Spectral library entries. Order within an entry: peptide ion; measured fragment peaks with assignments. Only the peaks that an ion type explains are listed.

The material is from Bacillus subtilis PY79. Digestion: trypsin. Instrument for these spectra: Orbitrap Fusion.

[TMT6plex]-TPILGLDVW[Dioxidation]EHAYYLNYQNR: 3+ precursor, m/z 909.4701
230.170 [100.0] <cleaved tag>
110.071 [78.1] <imm H>
939.574 [70.5] <b7>
331.219 [51.7] <b1>
1204.577 [51.6] <y9>
541.356 [45.1] <b3>
711.462 [44.3] <b5>
970.477 [36.9] <y7>
654.441 [33.7] <b4>
1133.540 [28.4] <y8>
303.223 [28.1] <a1>
807.413 [22.1] <y6>
136.075 [22.0] <imm Y>
175.119 [19.7] <y1>
694.328 [19.0] <y5>
1038.644 [15.3] <b8>
513.361 [14.6] <a3>
824.547 [13.2] <b6>
1342.638 [12.7] <y10 isotope>
1341.635 [10.9] <y10>
1256.710 [10.6] <b9>
399.224 [9.9] <internal LGLD>
286.140 [9.8] <internal GLD>
609.362 [8.8] <internal PILGLD>
580.285 [8.2] <y4>
391.198 [7.7] <internal YLN>
417.221 [7.7] <y3>
272.136 [7.5] <y2-NH3>
How sure: 0.90